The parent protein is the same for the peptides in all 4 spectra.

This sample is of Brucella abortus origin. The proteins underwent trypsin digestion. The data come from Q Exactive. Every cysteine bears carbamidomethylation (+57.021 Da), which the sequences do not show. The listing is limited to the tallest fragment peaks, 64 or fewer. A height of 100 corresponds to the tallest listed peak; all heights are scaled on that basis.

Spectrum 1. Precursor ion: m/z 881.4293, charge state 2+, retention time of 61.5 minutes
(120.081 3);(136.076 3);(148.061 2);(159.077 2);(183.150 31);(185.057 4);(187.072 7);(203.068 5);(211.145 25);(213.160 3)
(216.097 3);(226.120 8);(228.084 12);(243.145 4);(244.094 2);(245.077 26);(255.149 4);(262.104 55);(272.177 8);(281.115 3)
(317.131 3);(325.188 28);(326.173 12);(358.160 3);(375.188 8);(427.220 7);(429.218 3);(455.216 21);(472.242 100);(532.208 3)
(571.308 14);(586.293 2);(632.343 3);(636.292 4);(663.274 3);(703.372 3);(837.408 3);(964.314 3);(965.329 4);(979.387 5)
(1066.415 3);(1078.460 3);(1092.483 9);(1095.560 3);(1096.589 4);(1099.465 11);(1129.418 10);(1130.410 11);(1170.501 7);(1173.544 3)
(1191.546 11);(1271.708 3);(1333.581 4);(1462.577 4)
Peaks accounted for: 148.061 = y1+ +E, 262.104 = y2+ +N, 375.188 = y3+ +L, 472.242 = y4+ +P, 571.308 = y5+ +V, 213.160 = b2+ +LV, 632.343 = b6+, 703.372 = b7+ +A, 1092.483 = b11+, 1191.546 = b12+ +V, 244.094 = y2-H2O+, 245.077 = y2-NH3+, 358.160 = y3-NH3+, 455.216 = y4-NH3+, 1173.544 = b12-H2O+, 183.150 = PL-CO internal, 211.145 = PL internal, 216.097 = SQ internal, 317.131 = CGV internal, 325.188 = PLN internal, 120.081 = Imm-F
ID: LVFGSQAGDCGVVPLNE
Match probability: 99%
Lower-ranked matches: none in contention

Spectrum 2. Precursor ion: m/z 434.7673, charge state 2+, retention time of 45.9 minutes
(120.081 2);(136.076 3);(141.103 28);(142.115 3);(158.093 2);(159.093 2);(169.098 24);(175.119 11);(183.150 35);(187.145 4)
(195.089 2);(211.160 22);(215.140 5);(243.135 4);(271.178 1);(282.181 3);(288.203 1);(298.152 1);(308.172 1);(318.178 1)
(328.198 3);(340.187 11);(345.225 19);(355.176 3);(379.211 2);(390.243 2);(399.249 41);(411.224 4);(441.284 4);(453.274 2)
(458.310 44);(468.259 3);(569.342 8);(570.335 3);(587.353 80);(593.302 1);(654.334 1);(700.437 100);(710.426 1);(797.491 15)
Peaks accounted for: 175.119 = y1+ +R, 288.203 = y2+ +L, 345.225 = y3+ +G, 458.310 = y4+ +L, 587.353 = y5+ +E, 700.437 = y6+ +L, 797.491 = y7+ +P, 399.249 = y7++, 169.098 = b2+ +AP, 282.181 = b3+ +L, 411.224 = b4+ +E, 158.093 = y1-NH3+, 271.178 = y2-NH3+, 328.198 = y3-NH3+, 441.284 = y4-NH3+, 569.342 = y5-H2O+, 390.243 = y7-H2O++, 141.103 = a2+, 215.140 = LE-CO internal, 243.135 = LE internal, 340.187 = PLE internal, 453.274 = PLEL internal
ID: APLELGLR
Match probability: 99%
Lower-ranked matches: none in contention

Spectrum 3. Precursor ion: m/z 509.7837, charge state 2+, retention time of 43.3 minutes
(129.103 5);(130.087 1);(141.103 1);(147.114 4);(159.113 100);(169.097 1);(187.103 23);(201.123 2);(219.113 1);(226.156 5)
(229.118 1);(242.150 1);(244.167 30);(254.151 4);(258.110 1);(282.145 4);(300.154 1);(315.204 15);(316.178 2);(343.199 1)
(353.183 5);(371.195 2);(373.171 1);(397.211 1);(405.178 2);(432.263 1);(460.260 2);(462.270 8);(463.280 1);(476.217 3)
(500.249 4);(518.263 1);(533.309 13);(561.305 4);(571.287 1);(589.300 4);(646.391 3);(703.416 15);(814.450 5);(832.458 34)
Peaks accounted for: 147.114 = y1+ +K, 244.167 = y2+ +P, 315.204 = y3+ +A, 462.270 = y4+ +F, 533.309 = y5+ +A, 646.391 = y6+ +I, 703.416 = y7+ +G, 832.458 = y8+ +E, 373.171 = b4+, 129.103 = y1-H2O+, 130.087 = y1-NH3+, 226.156 = y2-H2O+, 814.450 = y8-H2O+, 169.097 = b2-H2O+, 159.113 = a2+, 201.123 = VE-CO internal, 219.113 = AF internal, 229.118 = VE internal, 242.150 = GIA internal, 282.145 = EGI-H2O internal, 300.154 = EGI internal, 371.195 = EGIA internal
ID: SVEGIAFAPK
Match probability: 99%
Lower-ranked matches: none in contention

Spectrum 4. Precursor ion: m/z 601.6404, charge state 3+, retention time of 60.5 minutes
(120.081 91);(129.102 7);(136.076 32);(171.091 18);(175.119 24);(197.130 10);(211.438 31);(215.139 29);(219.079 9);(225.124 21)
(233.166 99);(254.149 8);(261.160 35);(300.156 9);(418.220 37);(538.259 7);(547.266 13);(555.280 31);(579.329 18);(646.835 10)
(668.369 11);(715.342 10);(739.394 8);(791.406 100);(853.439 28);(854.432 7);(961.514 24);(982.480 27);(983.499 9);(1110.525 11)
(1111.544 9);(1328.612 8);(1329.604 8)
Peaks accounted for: 175.119 = y1+ +R, 418.220 = y3+ +GW, 555.280 = y4+ +H, 668.369 = y5+ +L, 739.394 = y6+ +A, 853.439 = y7+ +N, 982.480 = y8+ +E, 1110.525 = y9+ +Q, 1328.612 = y11+ +SM, 715.342 = y12++ +T, 261.160 = b2+ +FL, 538.259 = y4-NH3+, 547.266 = y9-NH3++, 233.166 = a2+, 197.130 = IT-H2O internal, 215.139 = IT internal, 219.079 = SM internal, 120.081 = Imm-F
ID: FLITSMQENALHGWR
Match probability: 99%
Lower-ranked matches: none in contention
Further peaks fit a co-eluting peptide: ELGLPDSFIGR [z=2] - 300.156 = b3+, 579.329 = y5+, 791.406 = y7+, 961.514 = y9+

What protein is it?
WD-repeat family protein (BruAb2_0246, Q579K1).

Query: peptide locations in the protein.
SVEGIAFAPK (125-134), FLITSMQENALHGWR (177-191), APLELGLR (242-249), LVFGSQAGDCGVVPLNE (308-324).

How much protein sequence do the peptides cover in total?
Coverage = 50/324 residues = 15%.